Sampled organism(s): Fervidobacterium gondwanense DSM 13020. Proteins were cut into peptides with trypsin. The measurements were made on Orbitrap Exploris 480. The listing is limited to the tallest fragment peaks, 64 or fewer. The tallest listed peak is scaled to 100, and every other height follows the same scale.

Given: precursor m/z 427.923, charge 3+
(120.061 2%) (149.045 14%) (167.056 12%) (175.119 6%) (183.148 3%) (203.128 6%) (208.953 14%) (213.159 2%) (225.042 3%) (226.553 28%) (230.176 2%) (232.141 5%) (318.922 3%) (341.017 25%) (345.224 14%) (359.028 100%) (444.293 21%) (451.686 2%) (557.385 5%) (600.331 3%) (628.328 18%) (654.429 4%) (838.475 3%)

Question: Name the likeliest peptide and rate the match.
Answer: KGELEAPIVIGR, 0.99

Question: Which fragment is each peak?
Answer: 444.29 = y4, 628.33 = b6, 345.22 = y3, 175.12 = y1, 232.14 = y2, 557.39 = y5, 654.43 = y6, 838.48 = b8